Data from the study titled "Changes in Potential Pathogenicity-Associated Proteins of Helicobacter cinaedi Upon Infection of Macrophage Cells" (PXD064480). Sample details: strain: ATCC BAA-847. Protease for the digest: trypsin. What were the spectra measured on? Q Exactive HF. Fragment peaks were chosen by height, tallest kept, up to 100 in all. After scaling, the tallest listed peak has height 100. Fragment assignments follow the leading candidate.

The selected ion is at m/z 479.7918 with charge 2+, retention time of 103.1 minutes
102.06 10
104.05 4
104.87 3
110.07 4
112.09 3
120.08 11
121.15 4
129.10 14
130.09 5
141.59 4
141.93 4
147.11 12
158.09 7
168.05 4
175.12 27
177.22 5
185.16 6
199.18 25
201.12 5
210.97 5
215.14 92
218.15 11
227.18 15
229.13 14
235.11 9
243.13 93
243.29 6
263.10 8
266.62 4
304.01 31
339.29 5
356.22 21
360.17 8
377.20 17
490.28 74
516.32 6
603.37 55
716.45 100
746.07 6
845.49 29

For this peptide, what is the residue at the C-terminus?
Arginine, i.e. R.

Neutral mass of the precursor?
Taking the proton mass 1.00728 off the m/z and then multiplying by 2 gives 957.569 Da.

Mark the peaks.
102.06,immonium E
104.05,immonium M
112.09,immonium R-NH3
158.09,y1-NH3
175.12,y1
199.18,internal-LI-CO
215.14,a2
227.18,internal-LI
229.13,y2-NH3
243.13,b2
356.22,b3
360.17,y3-NH3
377.20,y3
490.28,y4
603.37,y5
716.45,y6
845.49,y7

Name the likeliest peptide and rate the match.
LELILMAR
How sure: 0.99
Alternatives: none

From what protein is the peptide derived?
Aminoacyl-histidine dipeptidase (pepD, A0AAI8QH35), residues 320 to 327.

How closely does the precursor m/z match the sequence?
Calculated m/z: 479.7913; error: +1.0 ppm.

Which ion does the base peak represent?
Ion: y6. m/z: 716.45. Corresponds to the last 6 residues (LILMAR), charge 1+.